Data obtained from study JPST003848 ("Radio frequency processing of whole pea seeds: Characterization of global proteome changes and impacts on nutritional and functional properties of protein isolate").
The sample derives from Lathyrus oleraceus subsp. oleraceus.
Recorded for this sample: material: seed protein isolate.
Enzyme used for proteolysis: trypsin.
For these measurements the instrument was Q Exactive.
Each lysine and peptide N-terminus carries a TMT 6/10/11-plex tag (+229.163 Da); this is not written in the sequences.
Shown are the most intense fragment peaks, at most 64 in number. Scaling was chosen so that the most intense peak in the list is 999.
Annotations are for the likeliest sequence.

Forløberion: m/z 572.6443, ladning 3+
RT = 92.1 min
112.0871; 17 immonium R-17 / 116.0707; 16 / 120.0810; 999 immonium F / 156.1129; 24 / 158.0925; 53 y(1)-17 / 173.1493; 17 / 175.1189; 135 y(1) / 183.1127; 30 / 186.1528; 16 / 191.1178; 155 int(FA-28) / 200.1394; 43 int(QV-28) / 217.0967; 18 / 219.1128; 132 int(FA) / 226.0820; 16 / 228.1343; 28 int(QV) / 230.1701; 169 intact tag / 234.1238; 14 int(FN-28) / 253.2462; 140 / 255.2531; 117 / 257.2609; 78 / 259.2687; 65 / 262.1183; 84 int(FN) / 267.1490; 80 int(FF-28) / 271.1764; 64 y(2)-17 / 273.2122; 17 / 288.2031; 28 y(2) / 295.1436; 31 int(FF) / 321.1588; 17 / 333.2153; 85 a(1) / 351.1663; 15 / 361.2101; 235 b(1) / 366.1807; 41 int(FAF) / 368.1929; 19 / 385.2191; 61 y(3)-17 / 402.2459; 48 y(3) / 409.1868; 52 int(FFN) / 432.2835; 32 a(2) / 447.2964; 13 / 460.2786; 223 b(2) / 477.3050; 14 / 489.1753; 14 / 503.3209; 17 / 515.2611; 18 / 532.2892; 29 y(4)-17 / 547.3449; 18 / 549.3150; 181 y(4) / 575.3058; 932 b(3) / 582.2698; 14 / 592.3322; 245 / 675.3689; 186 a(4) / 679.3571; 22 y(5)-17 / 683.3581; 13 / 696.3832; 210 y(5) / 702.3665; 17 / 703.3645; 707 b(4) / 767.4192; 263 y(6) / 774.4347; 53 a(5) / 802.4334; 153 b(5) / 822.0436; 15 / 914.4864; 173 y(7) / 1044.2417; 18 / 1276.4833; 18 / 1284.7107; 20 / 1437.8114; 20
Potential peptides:
1. MVDQVFAFFNLR | 99%
Elemental formula: C78[13C]4H123N18[15N]O19S
Calculated monoisotopic mass: 1714.9068 Da
Share of listed intensity explained: 84%
Bond coverage: 11 of 11
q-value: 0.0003
Protein: Fe2OG dioxygenase domain-containing protein (KIW84_072556, A0A9D4VLA9)
Location: 111-122